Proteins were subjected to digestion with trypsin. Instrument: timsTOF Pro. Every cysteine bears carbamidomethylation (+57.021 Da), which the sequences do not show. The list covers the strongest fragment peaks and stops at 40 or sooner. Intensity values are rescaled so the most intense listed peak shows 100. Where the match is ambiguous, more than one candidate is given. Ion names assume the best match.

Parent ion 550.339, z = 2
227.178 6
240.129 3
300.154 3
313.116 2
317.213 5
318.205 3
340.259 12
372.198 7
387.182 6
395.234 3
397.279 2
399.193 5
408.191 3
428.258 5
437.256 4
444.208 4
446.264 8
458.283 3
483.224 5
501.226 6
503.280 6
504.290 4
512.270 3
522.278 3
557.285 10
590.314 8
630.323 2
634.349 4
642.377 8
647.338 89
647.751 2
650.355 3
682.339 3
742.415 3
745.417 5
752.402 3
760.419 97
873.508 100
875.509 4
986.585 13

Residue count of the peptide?
The peptide has 11 residues.

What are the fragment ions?
y(3)+ +LGK = 317.213; y(4)+ +E = 446.264; y(5)+ +G = 503.280; y(6)+ +S = 590.314; y(7)+ +G = 647.338; y(8)+ +L = 760.419; y(9)+ +L = 873.508; y(9)++ = 437.256; y(10)+ +L = 986.585; b(2)+ +IL = 227.178; b(3)+ +L = 340.259; y(4)-H2O+ = 428.258; y(8)-H2O+ = 742.415; y(8)-NH3++ = 372.198; internal-GEL = 300.154; internal-LLLG = 397.279

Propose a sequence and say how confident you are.
ILLLGSGELGK (confident)

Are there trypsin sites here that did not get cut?
Missed cleavages: none.

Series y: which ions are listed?
y3, y4, y5, y6, y7, y8, y9 and y10.

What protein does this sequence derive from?
Formate-dependent phosphoribosylglycinamide formyltransferase (purT, A0A1M5FZA7), residues 3 to 13.

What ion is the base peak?
The peak at m/z 873.508 comes from y(9)+, that is, the last 9 residues (LLGSGELGK), charge 1+.